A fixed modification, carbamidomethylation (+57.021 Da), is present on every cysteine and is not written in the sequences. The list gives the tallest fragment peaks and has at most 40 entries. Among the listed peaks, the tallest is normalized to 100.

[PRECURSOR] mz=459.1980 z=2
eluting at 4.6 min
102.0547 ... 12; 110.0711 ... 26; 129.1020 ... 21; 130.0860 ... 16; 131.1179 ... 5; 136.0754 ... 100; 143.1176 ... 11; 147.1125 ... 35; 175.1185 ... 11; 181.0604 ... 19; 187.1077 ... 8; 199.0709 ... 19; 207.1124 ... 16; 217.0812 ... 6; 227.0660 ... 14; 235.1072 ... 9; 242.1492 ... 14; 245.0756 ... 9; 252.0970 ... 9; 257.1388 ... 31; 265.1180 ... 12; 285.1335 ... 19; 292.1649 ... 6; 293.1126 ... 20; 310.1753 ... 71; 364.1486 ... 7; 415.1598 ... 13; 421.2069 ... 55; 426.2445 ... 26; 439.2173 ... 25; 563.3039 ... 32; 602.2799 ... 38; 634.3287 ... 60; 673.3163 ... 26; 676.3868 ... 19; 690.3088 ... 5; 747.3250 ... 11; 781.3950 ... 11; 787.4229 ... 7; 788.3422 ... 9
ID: EDAYEYK
Certainty: high
Mods: none
Theoretical neutral mass: 916.3814 Da
Backbone bonds with an ion: 6 of 6
Assigned peaks: a1 102.05 | y1-H2O 129.10 | y1-NH3 130.09 | Y immonium 136.08 | y1 147.11 | AY-CO internal 207.11 | a2 217.08 | b2-H2O 227.07 | AY internal 235.11 | b2 245.08 | YE-CO internal 265.12 | y2-H2O 292.16 | YE internal 293.11 | y2 310.18 | AYE internal 364.15 | y3-H2O 421.21 | y3 439.22 | y4 602.28 | y5 673.32 | y6 788.34

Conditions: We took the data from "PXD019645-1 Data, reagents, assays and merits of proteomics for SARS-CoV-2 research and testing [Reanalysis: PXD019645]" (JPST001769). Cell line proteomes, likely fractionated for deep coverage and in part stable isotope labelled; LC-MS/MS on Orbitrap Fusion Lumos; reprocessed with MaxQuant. For digestion, trypsin was used. The peptides were measured on Orbitrap Fusion Lumos.